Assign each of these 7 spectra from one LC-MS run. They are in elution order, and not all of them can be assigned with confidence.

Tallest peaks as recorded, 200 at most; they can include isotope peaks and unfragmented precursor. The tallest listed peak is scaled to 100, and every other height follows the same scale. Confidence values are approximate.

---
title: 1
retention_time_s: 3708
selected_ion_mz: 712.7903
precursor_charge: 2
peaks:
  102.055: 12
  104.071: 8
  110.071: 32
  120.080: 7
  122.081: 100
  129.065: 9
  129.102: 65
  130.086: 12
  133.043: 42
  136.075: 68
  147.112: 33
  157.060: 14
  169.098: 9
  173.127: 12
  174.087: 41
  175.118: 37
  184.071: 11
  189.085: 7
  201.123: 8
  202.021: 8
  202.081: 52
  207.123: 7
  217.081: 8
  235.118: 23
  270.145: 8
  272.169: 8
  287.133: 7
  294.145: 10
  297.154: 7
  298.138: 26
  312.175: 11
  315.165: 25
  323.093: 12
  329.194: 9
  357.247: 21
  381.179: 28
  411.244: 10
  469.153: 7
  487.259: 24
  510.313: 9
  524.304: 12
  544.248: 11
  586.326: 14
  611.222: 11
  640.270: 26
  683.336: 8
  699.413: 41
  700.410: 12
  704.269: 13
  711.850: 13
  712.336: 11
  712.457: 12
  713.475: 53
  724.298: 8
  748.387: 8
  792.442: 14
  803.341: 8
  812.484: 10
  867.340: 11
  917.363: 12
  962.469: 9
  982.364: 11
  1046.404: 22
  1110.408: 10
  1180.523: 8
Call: NSLENYC[Carbamidomethyl]YSM[Oxidation]K [0.90]
Mods: carbamidomethylation on C7 and oxidation on M10
Precursor neutral mass: 1423.566 Da
What each peak is: 136.075 is imm(Y) | 129.102 is y1-H2O | 202.081 is b2 | 133.043 is imm(C(cam)) | 174.087 is a2 | 147.112 is y1 | 381.179 is y3 | 298.138 is b3-NH3 | 640.270 is y5-CH4SO | 315.165 is b3 | 704.269 is y5 | 102.055 is imm(E) | 130.086 is y1-NH3 | 544.248 is y4 | 184.071 is b2-H2O | 867.340 is y6 | 294.145 is y2 | 1110.408 is y8 | 803.341 is y6-CH4SO | 297.154 is b3-H2O

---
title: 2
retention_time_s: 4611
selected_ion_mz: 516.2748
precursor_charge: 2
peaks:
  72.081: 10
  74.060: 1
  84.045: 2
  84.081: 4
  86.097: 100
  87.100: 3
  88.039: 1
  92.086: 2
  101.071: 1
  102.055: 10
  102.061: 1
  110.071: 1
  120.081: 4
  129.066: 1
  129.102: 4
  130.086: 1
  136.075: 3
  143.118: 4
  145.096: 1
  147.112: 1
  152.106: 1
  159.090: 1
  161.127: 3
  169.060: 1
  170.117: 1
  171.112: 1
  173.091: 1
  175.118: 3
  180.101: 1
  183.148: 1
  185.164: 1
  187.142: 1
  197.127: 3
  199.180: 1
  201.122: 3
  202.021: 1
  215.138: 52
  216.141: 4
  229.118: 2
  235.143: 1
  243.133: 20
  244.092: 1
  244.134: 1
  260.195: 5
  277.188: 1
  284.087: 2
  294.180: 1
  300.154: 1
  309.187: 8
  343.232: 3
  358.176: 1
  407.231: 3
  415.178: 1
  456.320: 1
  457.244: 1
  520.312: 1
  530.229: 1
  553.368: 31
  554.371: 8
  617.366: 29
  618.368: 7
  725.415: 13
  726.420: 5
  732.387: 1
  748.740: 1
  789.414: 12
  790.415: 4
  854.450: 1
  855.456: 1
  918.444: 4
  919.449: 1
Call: LEGDPLM[Oxidation]IK [0.99]
Mods: oxidation on M7
Precursor neutral mass: 1030.535 Da
What each peak is: 86.097 is imm(L/I) | 215.138 is a2 | 553.368 is y5-CH4SO | 617.366 is y5 | 243.133 is b2 | 725.415 is y7-CH4SO | 789.414 is y7 | 102.055 is imm(E) | 309.187 is y5^2+ | 554.371 is y5-CH4SO isotope | 618.368 is y5 isotope | 726.420 is y7-CH4SO isotope | 260.195 is y2 | 84.081 is imm(K-NH3) | 216.141 is a2 isotope | 790.415 is y7 isotope | 129.102 is y1-H2O | 343.232 is y3-CH4SO | 87.100 is imm(L/I) isotope | 407.231 is y3 | 84.045 is imm(E-H2O) | 358.176 is int(PLM[Oxidation]) | 520.312 is y4 | 130.086 is y1-NH3 | 147.112 is y1 | 732.387 is y6 | 244.134 is b2 isotope | 300.154 is b3 | 277.188 is y5-CH4SO^2+ | 88.039 is imm(D) | 415.178 is b4

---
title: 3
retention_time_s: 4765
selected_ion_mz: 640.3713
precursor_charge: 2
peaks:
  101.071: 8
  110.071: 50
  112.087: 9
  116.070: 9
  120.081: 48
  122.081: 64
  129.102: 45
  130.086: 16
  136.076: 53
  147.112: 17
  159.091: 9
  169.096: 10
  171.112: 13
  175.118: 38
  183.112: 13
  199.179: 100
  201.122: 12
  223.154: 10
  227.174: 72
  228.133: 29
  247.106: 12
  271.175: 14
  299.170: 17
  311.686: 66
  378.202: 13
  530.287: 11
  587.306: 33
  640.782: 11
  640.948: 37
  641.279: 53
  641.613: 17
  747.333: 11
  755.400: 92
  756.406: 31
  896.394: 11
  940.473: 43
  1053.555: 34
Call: LILGGAPAGPAGTGK [0.45]; else LLLGGAPAGPAGTGK [0.45]
The sequence fits with Ile and with Leu.
Precursor neutral mass: 1278.728 Da
What each peak is under the best match: 199.179 is a2 | 755.400 is y9 | 227.174 is b2 | 129.102 is y1-H2O | 940.473 is y12 | 1053.555 is y13 | 587.306 is y7 | 756.406 is y9 isotope | 228.133 is int(LGG) | 147.112 is y1 | 299.170 is int(LGGA) | 130.086 is y1-NH3 | 171.112 is int(LG) | 378.202 is y9^2+ | 530.287 is y6 | 169.096 is int(AP)

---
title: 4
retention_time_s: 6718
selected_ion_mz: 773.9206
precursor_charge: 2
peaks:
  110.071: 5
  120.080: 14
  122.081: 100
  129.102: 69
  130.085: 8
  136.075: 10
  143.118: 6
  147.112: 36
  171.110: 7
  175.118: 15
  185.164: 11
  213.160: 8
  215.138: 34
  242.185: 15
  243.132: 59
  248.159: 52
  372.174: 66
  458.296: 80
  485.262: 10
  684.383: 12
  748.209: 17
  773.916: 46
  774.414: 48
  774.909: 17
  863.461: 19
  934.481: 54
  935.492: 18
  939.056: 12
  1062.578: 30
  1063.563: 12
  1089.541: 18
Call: IEELKAEFEPLTK [0.99]
Mods: none
Precursor neutral mass: 1545.827 Da
What each peak is: 458.296 is y4 | 129.102 is y1-H2O | 372.174 is b3 | 243.132 is b2 | 934.481 is y8 | 248.159 is y2 | 774.414 is precursor^2+ isotope | 773.916 is precursor^2+ | 147.112 is y1 | 215.138 is a2 | 1062.578 is y9 | 1089.541 is b9 | 935.492 is y8 isotope | 774.909 is precursor^2+ 2nd isotope | 242.185 is int(LK) | 120.080 is imm(F) | 684.383 is b6 | 485.262 is b4 | 130.085 is y1-NH3

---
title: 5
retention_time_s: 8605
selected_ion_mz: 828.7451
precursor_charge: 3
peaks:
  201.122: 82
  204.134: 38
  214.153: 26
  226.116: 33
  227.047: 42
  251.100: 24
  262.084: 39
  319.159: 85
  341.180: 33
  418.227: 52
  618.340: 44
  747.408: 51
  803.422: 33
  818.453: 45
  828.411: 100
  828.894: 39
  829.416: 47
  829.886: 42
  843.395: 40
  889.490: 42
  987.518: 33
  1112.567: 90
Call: TC[Carbamidomethyl]DSTTLTPDKFDLATVTVVDGK [0.90]
Mods: carbamidomethylation on C2
Precursor neutral mass: 2483.213 Da
What each peak is: 319.159 is y3 | 201.122 is int(TV) | 418.227 is y4 | 818.453 is y8 | 618.340 is y6 | 889.490 is y9 | 262.084 is b2 | 204.134 is y2 | 341.180 is int(PDK)

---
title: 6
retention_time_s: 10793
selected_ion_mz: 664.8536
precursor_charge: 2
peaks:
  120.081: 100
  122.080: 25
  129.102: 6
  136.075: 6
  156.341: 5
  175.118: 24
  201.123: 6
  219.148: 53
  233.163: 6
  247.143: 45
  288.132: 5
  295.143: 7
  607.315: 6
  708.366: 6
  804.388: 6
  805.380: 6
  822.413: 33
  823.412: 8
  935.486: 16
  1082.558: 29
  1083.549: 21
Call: VFFINTGFLDR [0.99]
Mods: none
Precursor neutral mass: 1327.693 Da
What each peak is: 120.081 is imm(F) | 219.148 is a2 | 247.143 is b2 | 822.413 is y7 | 1082.558 is y9 | 175.118 is y1 | 935.486 is y8 | 823.412 is y7 isotope | 295.143 is int(FF) | 708.366 is y6 | 804.388 is y7-H2O | 805.380 is y7-NH3 | 607.315 is y5

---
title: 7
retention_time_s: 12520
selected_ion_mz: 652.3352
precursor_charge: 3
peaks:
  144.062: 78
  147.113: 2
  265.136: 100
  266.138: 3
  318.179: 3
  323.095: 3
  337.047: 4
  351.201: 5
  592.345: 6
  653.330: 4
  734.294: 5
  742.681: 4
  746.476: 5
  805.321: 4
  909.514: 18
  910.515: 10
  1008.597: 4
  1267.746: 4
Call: LGGEDFDAAAVGFLLQGFK [0.90]
Mods: none
Precursor neutral mass: 1953.984 Da
What each peak is: 909.514 is y8 | 910.515 is y8 isotope | 592.345 is y5 | 351.201 is y3 | 734.294 is b7 | 1008.597 is y9 | 805.321 is b8 | 147.113 is y1

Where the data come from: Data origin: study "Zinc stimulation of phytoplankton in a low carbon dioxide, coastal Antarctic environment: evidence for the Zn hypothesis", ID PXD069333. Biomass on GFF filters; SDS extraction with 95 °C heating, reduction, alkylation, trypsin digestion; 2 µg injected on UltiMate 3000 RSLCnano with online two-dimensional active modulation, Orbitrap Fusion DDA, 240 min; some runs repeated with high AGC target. Experimental condition: organism: marine phytoplankton community (marine metagenome); material: seawater particulate biomass on GFF filter; setting: coastal Antarctic surface ocean, shipboard incubation. Protein cleavage by trypsin. The instrument in this experiment was Orbitrap Fusion.